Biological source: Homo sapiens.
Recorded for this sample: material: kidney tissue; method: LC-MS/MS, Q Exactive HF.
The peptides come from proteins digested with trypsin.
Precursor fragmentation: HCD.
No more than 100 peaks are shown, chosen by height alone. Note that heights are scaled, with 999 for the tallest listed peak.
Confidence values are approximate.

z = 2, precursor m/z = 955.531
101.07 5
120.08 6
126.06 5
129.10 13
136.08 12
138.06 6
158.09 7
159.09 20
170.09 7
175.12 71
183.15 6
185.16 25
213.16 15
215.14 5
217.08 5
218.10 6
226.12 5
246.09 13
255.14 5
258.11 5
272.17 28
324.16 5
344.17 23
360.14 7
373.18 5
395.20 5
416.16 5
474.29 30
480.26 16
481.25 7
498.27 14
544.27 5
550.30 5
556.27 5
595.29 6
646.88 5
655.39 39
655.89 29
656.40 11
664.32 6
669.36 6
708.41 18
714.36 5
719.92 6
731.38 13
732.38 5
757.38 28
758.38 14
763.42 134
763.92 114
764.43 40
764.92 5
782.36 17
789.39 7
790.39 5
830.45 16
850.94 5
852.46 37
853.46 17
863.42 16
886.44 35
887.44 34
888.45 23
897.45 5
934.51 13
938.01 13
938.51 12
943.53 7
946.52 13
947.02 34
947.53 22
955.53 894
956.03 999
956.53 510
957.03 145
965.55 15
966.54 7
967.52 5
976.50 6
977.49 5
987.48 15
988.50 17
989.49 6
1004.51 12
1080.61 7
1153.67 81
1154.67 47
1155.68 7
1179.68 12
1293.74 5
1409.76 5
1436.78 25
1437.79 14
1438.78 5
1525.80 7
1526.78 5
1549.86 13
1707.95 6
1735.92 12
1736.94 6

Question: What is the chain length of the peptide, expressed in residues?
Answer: 16 residues.

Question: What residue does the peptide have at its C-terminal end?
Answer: It is arginine (R).

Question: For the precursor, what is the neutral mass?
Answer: 1909.047 Da [(m/z − 1.00728) × 2].

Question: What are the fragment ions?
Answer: [(175.12, "y1 +R"), (474.29, "y3 +LW"), (731.38, "y5 +QE"), (830.45, "y6 +V"), (943.53, "y7 +L"), (1153.67, "y9 +PL"), (655.39, "y10++ +R"), (719.92, "y11++ +E"), (763.42, "y12++ +S"), (213.16, "b2 +VL"), (757.38, "b7"), (967.52, "b9 +PL"), (1080.61, "b10 +L"), (1179.68, "b11 +V"), (1436.78, "b13 +QE"), (1549.86, "b14 +L"), (1735.92, "b15 +W"), (158.09, "y1-NH3"), (344.17, "y2-NH3"), (714.36, "y5-NH3"), (646.88, "y10-NH3++"), (185.16, "a2"), (1707.95, "a15"), (946.52, "prec-H2O++"), (947.02, "prec-NH3++"), (955.53, "prec++"), (217.08, "int(SE)"), (258.11, "int(QE)"), (373.18, "int(SER)"), (101.07, "imm Q"), (159.09, "imm W"), (655.89, "y10++ isotope"), (656.40, "y10++ 2nd isotope"), (732.38, "y5 isotope"), (758.38, "b7 isotope"), (763.92, "y12++ isotope"), (764.43, "y12++ 2nd isotope"), (947.53, "prec-NH3++ isotope"), (956.03, "prec++ isotope"), (956.53, "prec++ 2nd isotope"), (957.03, "prec++ 3rd isotope"), (1154.67, "y9 isotope"), (1155.68, "y9 2nd isotope"), (1437.79, "b13 isotope"), (1438.78, "b13 2nd isotope")]

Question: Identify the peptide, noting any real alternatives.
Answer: VLGDSERPLLVQELWR [99%]
Probably co-isolated: IQENALPMMLAEPPQNLIAQSQSGTGK [z=3] - b5 556.27, y7 664.32, b6 669.36, y9 863.42, b8 897.45, y15 1525.80